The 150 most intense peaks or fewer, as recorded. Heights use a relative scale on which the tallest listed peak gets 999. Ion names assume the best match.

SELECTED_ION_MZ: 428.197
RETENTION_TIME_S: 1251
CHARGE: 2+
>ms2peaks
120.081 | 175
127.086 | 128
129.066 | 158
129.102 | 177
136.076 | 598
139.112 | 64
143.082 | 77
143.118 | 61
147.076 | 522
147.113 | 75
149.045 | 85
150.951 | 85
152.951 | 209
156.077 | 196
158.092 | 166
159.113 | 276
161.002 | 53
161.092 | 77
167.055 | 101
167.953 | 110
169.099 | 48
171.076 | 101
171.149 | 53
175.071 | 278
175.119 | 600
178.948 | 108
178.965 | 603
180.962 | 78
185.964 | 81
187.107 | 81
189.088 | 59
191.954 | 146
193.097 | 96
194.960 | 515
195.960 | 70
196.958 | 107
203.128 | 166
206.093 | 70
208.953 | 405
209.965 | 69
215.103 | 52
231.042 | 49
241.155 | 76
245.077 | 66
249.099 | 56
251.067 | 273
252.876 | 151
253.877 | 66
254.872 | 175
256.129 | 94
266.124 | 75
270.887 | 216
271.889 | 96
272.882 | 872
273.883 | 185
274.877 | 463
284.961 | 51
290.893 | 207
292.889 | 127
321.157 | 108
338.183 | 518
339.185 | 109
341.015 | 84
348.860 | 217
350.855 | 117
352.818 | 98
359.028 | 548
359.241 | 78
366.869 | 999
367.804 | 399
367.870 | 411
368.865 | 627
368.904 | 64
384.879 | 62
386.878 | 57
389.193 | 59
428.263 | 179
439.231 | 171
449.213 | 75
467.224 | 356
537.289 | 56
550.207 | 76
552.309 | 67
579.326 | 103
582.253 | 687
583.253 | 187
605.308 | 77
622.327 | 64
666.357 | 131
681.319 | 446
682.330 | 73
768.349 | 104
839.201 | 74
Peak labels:
175.12: y1 +R
338.18: y2 +Y
467.22: y3 +E
582.25: y4 +D
681.32: y5 +V
768.35: y6 +S
175.07: b2 +SS
158.09: y1-NH3
321.16: y2-NH3
449.21: y3-H2O
256.13: b3-H2O
147.08: a2
136.08: imm(Y)
339.19: y2 iso1
583.25: y4 iso1
Peptide candidates: {"SSVDEYR": "99%"}
Chemical formula: C35H54N10O15 | Calculated monoisotopic mass: 854.3770 Da | Intensity explained: 27% | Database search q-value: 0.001 | Protein: DNA gyrase subunit A (gyrA, A0A918UL04)

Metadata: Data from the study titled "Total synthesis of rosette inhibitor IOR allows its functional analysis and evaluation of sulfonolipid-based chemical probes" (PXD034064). Protein digestion was performed with trypsin.